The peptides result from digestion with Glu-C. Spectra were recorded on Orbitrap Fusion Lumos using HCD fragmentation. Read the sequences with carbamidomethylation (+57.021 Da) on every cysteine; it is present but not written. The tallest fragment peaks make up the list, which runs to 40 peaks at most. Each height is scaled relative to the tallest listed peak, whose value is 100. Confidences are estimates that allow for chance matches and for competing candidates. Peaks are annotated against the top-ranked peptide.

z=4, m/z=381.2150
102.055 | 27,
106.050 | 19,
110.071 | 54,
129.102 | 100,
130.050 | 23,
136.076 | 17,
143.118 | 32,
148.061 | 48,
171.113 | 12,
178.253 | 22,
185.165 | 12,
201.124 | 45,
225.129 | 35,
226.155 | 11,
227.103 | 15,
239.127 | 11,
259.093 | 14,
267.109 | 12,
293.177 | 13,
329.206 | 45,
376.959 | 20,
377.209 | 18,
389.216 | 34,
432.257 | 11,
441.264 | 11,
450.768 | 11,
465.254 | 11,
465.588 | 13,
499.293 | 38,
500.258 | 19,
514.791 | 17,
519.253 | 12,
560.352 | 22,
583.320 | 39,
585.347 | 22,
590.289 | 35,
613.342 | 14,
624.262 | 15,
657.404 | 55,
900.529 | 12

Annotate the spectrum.
y1 at 148.06, y3 at 432.26, y4 at 560.35, y5 at 657.40, y5 2+ at 329.21, y8 2+ at 514.79, y9 2+ at 583.32, y9 3+ at 389.22, y11 3+ at 465.25, y1-H2O at 130.05, y7-H2O 2+ at 441.26, b2-NH3 at 227.10, b4-NH3 2+ at 239.13, precursor-NH3 4+ at 376.96, int. PK at 226.16, int. EE at 259.09, int. HE at 267.11, imm(E) at 102.06, imm(H) at 110.07, precursor-NH3 4+ M+1 at 377.21, y11 3+ M+1 at 465.59

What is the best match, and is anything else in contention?
KDIHEELPKRKE
Posterior probability: 99%
Could also be: none found

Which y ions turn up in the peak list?
y1, y3, y4, y5, y8, y9 and y11.